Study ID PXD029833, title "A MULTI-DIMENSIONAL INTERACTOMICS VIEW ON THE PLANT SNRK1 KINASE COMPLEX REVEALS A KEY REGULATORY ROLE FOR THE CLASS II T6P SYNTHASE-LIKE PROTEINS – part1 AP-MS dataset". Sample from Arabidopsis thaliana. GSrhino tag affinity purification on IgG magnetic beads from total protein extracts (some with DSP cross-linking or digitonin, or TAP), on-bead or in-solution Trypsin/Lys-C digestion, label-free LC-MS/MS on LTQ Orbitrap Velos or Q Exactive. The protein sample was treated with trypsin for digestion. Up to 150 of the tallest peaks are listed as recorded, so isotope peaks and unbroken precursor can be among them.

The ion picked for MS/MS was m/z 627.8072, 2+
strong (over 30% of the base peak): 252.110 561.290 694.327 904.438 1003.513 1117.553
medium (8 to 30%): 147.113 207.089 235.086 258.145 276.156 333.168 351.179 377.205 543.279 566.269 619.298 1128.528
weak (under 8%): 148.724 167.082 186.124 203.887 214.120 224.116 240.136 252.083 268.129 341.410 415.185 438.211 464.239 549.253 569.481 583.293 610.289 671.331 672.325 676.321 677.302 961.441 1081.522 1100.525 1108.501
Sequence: HNVSQQPSTEK
Probability: 99%
Competing matches: none close
Mods: none
Chemical formula: C51H83N17O20
Precursor mass error: -0.1 ppm
Explained intensity: 91%
Backbone bonds with an ion: 10 of 10
Precursor neutral mass: 1253.600 Da
Residues whose order the peaks leave open: none
Peak assignments: 147.113 y1 | 186.124 int(NV-CO) | 214.120 int(NV) | 224.116 a2 | 235.086 b2-NH3 | 252.110 b2 | 258.145 y2-H2O | 276.156 y2 | 333.168 b3-H2O | 351.179 b3 | 377.205 y3 | 415.185 int(PSTE) | 438.211 b4 | 464.239 y4 | 543.279 y5-H2O | 561.290 y5 | 566.269 b5 | 619.298 p-NH3 2+ | 671.331 y6-H2O | 672.325 y6-NH3 | 676.321 b6-H2O | 677.302 b6-NH3 | 694.327 b6 | 904.438 y8 | 961.441 b9-H2O | 1003.513 y9 | 1100.525 y10-NH3 | 1108.501 b10 | 1117.553 y10